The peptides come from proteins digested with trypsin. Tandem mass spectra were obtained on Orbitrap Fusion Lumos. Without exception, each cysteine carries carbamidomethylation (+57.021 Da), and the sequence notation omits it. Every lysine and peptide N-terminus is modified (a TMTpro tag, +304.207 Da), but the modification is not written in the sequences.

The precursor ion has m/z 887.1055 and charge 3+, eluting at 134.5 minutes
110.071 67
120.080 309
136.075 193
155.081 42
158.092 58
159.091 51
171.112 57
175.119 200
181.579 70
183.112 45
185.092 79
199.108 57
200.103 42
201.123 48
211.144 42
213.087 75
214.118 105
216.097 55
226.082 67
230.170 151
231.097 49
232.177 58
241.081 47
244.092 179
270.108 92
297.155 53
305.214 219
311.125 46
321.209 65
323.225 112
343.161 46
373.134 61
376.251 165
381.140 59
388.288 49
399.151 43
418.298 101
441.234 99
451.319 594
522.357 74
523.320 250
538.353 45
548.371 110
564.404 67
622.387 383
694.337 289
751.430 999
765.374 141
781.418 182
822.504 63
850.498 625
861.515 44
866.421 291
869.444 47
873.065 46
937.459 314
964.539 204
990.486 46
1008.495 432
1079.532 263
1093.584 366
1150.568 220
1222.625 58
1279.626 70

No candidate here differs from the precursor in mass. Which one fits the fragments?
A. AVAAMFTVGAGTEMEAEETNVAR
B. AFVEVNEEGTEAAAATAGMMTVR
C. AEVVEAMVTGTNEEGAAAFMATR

B, sequence AFVEVNEEGTEAAAATAGMMTVR. Totals of matched b and y ions: 2 for A, 16 for B and 2 for C.

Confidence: 0.99
Annotation: 751.430 = b4+, 850.498 = b5+, 1008.495 = y10+, 622.387 = b3+, 1093.584 = b7+, 937.459 = y9+, 120.080 = Imm-F, 866.421 = y8+, 694.337 = y6+, 1079.532 = y11+, 523.320 = b2+, 1150.568 = y12+, 305.214 = tag ion, 964.539 = b6+, 175.119 = y1+, 244.092 = int. NE, 376.251 = b1+, 765.374 = y7+, 214.118 = int. VN, 213.087 = int. TE-H2O, 226.082 = int. NE-H2O, 822.504 = a5+, 373.134 = int. NEE, 158.092 = y1-NH3+, 1222.625 = b8+, 216.097 = int. NE-CO, 231.097 = int. TE, 201.123 = int. TV, 343.161 = int. EVN, 990.486 = y10-H2O+, 183.112 = int. TV-H2O